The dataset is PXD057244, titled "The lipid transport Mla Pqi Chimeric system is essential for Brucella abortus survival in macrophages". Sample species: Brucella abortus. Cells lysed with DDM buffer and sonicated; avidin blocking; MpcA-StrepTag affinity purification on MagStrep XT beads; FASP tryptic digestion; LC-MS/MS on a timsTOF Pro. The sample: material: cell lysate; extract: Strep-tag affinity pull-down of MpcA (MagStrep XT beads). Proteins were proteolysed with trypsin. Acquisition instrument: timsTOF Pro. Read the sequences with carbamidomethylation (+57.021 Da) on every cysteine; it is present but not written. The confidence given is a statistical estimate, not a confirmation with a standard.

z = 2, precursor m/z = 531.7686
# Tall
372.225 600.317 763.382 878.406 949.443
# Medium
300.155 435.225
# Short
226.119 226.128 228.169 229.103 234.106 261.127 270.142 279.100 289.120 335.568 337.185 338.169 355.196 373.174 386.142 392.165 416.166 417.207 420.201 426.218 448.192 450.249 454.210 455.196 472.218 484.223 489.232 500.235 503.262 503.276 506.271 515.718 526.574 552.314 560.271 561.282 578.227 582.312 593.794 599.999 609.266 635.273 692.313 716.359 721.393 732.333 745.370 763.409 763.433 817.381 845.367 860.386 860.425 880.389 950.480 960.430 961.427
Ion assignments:
600.317,y(5)
878.406,y(7)
372.225,y(3)
949.443,y(8)
763.382,y(6)
300.155,b(3)
454.210,int. PMPQ
503.262,y(4)
355.196,y(3)-NH3
229.103,int. PM
560.271,b(5)
226.119,int. PQ
392.165,int. YPM
Candidates, best first: {"IADYPMPQK": "99%"}
Mods: none | Chemical formula: C48H75N11O14S | Monoisotopic mass: 1061.5216 Da | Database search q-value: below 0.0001 | Protein: isochorismatase (entB, F8WJU5) | Location: 6-14 | Taxon: Brucella abortus | Observed mass: 1061.523 Da | Stretches of unproven order: P7-K9